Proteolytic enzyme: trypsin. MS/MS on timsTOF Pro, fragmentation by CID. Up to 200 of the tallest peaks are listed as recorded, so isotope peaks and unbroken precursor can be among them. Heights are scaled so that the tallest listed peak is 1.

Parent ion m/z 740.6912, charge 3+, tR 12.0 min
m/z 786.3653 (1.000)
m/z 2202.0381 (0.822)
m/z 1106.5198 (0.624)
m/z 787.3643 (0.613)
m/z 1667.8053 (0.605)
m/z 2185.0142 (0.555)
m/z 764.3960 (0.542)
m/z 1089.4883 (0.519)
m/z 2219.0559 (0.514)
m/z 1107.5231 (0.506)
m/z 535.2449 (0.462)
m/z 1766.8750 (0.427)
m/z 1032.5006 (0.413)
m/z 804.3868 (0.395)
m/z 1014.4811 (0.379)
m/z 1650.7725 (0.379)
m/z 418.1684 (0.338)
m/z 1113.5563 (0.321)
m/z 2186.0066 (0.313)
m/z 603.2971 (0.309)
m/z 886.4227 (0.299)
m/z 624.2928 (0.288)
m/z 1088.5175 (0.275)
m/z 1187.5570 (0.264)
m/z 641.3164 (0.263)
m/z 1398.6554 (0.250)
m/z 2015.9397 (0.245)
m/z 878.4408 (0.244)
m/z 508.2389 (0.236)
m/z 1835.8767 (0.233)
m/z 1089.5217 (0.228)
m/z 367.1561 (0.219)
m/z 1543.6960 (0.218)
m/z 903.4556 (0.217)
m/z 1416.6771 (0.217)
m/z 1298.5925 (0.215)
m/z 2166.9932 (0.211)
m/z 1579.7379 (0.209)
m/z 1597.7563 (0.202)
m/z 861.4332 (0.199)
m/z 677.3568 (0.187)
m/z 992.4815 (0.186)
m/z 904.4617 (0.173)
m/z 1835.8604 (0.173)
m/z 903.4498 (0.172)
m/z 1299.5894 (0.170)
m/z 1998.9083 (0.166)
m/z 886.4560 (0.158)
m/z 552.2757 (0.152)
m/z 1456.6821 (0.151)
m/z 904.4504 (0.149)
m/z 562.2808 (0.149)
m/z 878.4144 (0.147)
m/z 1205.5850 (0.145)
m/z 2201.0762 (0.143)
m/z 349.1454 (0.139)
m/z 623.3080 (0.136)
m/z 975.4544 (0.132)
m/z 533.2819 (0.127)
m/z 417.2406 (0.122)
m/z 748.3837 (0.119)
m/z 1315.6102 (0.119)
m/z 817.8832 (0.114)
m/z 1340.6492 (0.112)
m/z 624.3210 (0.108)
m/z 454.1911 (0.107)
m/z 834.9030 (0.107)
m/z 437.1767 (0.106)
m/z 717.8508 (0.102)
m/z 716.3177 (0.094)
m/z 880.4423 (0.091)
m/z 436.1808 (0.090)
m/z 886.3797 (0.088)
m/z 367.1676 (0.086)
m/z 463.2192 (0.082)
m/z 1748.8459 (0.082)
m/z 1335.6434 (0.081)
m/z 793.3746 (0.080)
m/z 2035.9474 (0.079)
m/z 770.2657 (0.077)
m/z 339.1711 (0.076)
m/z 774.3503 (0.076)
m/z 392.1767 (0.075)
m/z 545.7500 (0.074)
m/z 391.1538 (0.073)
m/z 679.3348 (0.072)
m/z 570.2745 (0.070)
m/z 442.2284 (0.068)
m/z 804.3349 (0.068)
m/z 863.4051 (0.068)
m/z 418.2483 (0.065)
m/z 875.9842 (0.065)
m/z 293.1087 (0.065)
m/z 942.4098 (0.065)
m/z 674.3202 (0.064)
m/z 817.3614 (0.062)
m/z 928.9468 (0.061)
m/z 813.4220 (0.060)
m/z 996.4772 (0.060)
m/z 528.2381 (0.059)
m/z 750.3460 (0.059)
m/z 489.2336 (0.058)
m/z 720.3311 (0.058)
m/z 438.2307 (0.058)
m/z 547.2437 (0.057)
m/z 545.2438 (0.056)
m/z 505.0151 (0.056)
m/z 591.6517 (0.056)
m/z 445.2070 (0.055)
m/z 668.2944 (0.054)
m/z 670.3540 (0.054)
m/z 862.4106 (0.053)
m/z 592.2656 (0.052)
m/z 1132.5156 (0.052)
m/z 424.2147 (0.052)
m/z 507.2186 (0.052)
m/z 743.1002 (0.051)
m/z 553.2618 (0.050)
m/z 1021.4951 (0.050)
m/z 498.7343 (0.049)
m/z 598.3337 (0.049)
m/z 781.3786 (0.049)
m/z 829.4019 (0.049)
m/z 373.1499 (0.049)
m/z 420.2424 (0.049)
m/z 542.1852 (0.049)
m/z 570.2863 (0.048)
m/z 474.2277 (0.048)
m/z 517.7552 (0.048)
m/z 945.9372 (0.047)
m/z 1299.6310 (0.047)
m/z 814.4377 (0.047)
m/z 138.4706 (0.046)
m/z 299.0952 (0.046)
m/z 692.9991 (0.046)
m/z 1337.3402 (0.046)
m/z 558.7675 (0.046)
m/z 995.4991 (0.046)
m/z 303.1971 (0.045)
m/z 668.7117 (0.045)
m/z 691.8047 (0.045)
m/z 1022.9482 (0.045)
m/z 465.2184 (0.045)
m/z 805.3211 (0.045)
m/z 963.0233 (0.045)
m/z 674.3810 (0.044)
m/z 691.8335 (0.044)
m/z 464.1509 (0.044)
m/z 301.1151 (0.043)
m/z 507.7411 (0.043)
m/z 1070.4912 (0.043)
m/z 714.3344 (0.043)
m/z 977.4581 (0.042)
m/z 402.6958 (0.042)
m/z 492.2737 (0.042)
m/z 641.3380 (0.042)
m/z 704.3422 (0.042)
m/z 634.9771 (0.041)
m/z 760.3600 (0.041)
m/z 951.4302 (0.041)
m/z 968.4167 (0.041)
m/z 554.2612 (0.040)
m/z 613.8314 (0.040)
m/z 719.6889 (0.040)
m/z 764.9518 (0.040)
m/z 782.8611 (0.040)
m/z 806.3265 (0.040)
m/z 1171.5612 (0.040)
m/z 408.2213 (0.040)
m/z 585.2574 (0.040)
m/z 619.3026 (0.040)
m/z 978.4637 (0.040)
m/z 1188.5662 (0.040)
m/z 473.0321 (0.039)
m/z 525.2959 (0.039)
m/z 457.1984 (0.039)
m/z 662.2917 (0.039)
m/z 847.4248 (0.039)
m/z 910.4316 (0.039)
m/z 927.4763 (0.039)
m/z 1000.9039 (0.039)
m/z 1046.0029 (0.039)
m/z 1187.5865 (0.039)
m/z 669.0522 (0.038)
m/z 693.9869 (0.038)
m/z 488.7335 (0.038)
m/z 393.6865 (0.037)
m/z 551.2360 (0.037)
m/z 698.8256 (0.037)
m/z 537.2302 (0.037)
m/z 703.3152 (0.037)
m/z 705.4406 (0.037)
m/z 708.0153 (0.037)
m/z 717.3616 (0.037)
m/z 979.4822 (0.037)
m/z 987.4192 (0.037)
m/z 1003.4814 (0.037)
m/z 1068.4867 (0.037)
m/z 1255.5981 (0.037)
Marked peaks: [(303.1971, "y3"), (349.1454, "b4-H2O"), (367.1561, "b4"), (392.1767, "int(YVE)"), (417.2406, "y4"), (436.1808, "b5-H2O"), (442.2284, "int(VEVN)"), (454.1911, "b5"), (457.1984, "int(EVNN)"), (463.2192, "int(AYVE)"), (535.2449, "b6-H2O"), (545.2438, "y10-NH3^2+"), (545.7500, "y10-NH3^2+ 13C"), (553.2618, "b6"), (603.2971, "y11^2+"), (619.3026, "int(PTSVAY)"), (624.2928, "b7"), (677.3568, "y6"), (717.3616, "y13^2+"), (764.3960, "y7"), (814.4377, "y8-CH4SO"), (878.4408, "y8"), (886.4227, "b9"), (975.4544, "y9-NH3"), (992.4815, "y9"), (1046.0029, "y20-H2O^2+"), (1088.5175, "y10-H2O"), (1089.4883, "y10-NH3"), (1089.5217, "y10-H2O 13C"), (1106.5198, "y10"), (1107.5231, "y10 13C"), (1187.5865, "y11-H2O"), (1205.5850, "y11"), (1416.6771, "y13-NH3"), (1456.6821, "b14"), (1543.6960, "b15"), (1579.7379, "y14-NH3"), (1650.7725, "y15-NH3"), (1667.8053, "y15"), (1748.8459, "y16-H2O"), (1766.8750, "y16"), (1835.8767, "y17-H2O"), (1998.9083, "b19-H2O")]
ID: (-17.03)-QGPTSVAYVEVNNNSM(+15.99)LNVGK - confident, 99%
Modified residues: cyclisation to pyroglutamate on the N-terminus and oxidation on M16
Calculated mass: 2219.0528 Da
Mass error: -0.5 ppm
Bond coverage: 14 of 20
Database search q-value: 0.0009
Measured neutral mass: 2219.052 Da
Order taken from the database: Q1-T4, M16-L17, V19-K21